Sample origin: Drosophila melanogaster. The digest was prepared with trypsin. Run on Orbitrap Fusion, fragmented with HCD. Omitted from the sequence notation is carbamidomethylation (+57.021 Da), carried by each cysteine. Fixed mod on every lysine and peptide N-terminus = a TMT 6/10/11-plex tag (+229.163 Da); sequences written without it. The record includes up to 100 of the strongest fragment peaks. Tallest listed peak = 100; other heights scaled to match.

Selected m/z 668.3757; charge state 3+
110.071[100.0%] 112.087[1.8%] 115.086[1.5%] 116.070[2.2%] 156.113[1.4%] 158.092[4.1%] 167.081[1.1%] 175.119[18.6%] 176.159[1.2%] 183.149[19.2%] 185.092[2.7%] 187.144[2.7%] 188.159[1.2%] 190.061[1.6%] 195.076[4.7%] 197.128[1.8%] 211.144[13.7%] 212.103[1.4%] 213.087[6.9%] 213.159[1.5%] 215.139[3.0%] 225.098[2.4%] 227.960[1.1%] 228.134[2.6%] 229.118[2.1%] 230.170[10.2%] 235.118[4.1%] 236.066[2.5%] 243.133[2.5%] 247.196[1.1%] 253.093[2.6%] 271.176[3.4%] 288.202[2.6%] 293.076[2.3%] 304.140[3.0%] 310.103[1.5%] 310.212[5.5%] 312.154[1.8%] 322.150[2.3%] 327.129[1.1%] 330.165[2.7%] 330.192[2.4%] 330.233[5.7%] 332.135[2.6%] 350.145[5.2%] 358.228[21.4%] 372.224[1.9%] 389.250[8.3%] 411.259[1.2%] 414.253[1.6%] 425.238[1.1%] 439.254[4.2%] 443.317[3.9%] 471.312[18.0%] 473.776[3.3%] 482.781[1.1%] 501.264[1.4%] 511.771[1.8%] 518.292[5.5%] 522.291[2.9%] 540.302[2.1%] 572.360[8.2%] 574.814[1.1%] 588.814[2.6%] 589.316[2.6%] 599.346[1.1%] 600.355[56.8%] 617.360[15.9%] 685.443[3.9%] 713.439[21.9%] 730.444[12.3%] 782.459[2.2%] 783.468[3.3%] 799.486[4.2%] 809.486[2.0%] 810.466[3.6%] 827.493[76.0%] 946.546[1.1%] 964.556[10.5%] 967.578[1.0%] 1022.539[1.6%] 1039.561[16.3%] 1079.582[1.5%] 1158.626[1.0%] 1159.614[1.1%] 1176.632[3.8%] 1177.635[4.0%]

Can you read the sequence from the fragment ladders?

Precursor neutral mass is 2002.105 Da (m/z 668.3757, charge state 3+).

y fragments, read from the C-terminus, starting with one water and one proton (19.018):
y1 175.119: +156.101 = R
y2 288.202: +113.083 = L/I
y3 389.250: +101.048 = T
y4 518.292: +129.042 = E
y5 617.360: +99.068 = V
y6 730.444: +113.084 = L/I
y8 964.556: +234.112 = a gap (could be A + Y, or F + S, or H + P, in either order)
y9 1079.582: +115.026 = D
Gap from the last y ion to MH+: 923.53 = an unassigned stretch

Stepping through the b ions from the N-terminus, beginning from a proton (1.007):
b1 358.228: +357.221 = Q with the terminal +229.16
b2 471.312: +113.084 = L/I
b3 600.355: +129.043 = E
b4 713.439: +113.084 = L/I
b 1039.561: +326.122 = perhaps Y + Y

Across the two ladders, b 713.439 to the complement of y 1079.582: 211.10 = a gap (could be N + P, in either order)

So far the sequence reads QLEL[gap 211.10]D[gap 234.112]LVETLR, with masses in place of the unread parts. Leu and Ile weigh the same, so both are written L.

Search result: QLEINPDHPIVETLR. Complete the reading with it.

NP accounts for the 211.10 gap (calc. 211.096).
HP accounts for the 234.112 gap (calc. 234.112).
The whole peptide comes to 2002.105 Da, against 2002.105 measured.

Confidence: very high, 99%
Peak labels: y(1) 175.12; y(2) 288.20; y(3) 389.25; y(4) 518.29; y(5) 617.36; y(6) 730.44; y(7)++ 414.25; y(8) 964.56; y(8)++ 482.78; y(9) 1079.58; b(1) 358.23; b(2) 471.31; b(3) 600.36; b(4) 713.44; b(7) 1039.56; b(8)++ 588.81; y(1)-NH3 158.09; y(2)-NH3 271.18; y(3)-NH3 372.22; y(4)-NH3 501.26; y(5)-H2O 599.35; y(8)-H2O 946.55; y(8)-H2O++ 473.78; b(7)-NH3 1022.54; a(1) 330.23; a(2) 443.32; a(3) 572.36; a(4) 685.44; int PI-CO 183.15; int PD-CO 185.09; int TL-CO 187.14; int TL-H2O 197.13; int PI 211.14; int NP 212.10; int PD 213.09; int IV 213.16; int TL 215.14; int DH-CO 225.10; int IN 228.13; int VE 229.12; int HP 235.12; int LE 243.13; int DH 253.09; int PIV 310.21; int VET-H2O 312.15; int NPD 327.13; int VET 330.17; int PDH 350.15; int PIVE 439.25; int PIVET 540.30; imm. H 110.07; imm. R-NH3 112.09; intact tag 230.17; b(8)++ iso1 589.32